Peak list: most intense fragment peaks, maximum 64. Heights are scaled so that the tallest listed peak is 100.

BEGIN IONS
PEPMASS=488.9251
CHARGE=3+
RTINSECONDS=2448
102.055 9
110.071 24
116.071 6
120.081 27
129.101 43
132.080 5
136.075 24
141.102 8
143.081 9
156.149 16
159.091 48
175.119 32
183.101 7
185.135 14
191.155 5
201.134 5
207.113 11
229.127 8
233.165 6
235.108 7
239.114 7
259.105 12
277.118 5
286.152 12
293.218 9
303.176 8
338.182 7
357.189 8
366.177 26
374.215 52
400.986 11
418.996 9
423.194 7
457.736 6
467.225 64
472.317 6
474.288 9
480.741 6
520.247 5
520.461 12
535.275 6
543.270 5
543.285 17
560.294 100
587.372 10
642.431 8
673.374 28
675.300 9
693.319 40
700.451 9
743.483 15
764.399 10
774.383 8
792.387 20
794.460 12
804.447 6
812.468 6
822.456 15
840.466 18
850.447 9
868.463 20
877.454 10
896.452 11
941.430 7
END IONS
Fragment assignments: 175.12 y1+ +R | 303.18 y2+ +Q | 374.22 y3+ +A | 560.29 y4+ +W | 673.37 y5+ +L | 366.18 b3+ +(ac)-SVH | 467.23 b4+ +T | 693.32 b6+ +PE | 792.39 b7+ +V | 286.15 y2-NH3+ | 357.19 y3-NH3+ | 543.27 y4-NH3+ | 774.38 b7-H2O+ | 102.06 a1+ | 338.18 a3+ | 239.11 int HT | 110.07 imm(H) | 159.09 imm(W)
Leading candidate: (ac)-SVHTPEVLWAQR (confident, 99%)
Mods: acetylation on the N-terminus; Formula: C66H101N19O19; Monoisotopic mass: 1463.7521 Da; Error: +0.9 ppm; Share of listed intensity explained: 50%; Order not shown by the fragments: S1-H3, P5-E6

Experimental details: Proteins were proteolysed with trypsin.